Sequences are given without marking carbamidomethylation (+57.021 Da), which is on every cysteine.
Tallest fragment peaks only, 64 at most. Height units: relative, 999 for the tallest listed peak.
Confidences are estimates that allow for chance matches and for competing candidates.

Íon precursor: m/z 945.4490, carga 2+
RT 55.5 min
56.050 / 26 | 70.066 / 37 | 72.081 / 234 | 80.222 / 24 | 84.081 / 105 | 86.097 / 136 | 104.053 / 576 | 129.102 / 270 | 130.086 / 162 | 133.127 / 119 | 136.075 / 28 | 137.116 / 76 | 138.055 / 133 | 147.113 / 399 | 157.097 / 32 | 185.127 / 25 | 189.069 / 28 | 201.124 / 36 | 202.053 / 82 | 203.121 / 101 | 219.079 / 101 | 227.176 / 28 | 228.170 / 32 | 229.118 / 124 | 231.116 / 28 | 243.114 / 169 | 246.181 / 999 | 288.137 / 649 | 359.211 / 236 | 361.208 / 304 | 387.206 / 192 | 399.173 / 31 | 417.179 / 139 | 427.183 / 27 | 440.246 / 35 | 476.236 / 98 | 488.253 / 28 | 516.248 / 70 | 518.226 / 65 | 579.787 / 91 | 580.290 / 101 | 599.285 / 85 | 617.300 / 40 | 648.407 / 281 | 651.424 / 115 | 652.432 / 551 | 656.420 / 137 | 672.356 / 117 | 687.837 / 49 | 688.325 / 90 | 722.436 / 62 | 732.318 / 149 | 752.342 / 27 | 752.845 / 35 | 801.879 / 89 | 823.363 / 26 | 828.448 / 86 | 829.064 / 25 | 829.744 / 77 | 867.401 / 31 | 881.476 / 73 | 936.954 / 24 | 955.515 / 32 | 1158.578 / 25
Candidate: VGMVETN[Deamidated]SQDRPVDDVK, probability 98%
Chemical formula: C77H128N22O31S | Calculated mass: 1888.8837 Da | Mass error: -0.1 ppm | Share of listed intensity explained: 69% | Protein match: Peptidyl-prolyl cis-trans isomerase-like 1 (PPIL1, Q9Y3C6) | Taxon: Homo sapiens
Identified fragments:
246.181	y(2)
288.137	b(3)
104.053	imm M
147.113	y(1)
361.208	y(3)
129.102	a(2)
359.211	a(4)
72.081	imm V
387.206	b(4)
130.086	y(1)-NH3
732.318	b(7)
417.179	internal GMVE
229.118	internal VE
672.356	y(6)
84.081	imm K-NH3
203.121	internal MV-CO
580.290	y(10)++ 13C
476.236	y(4)
579.787	y(10)++
801.879	y(14)++
828.448	y(7)
599.285	b(6)-H2O
516.248	b(5)
687.837	y(12)++
617.300	b(6)
70.066	imm P
201.124	internal VE-CO
752.845	y(13)++ 13C
157.097	b(2)
228.170	y(2)-H2O
867.401	y(15)++
189.069	internal GM
231.116	internal MV
488.253	a(5)
752.342	y(13)++
427.183	internal PVDD
1158.578	y(10)

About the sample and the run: Species of origin: Homo sapiens. The sample: strain: U2OS; material: cells; extract: cytosolic fraction; method: SILAC labelling, Q Exactive. Cleavage enzyme: trypsin. The spectra were recorded with HCD fragmentation.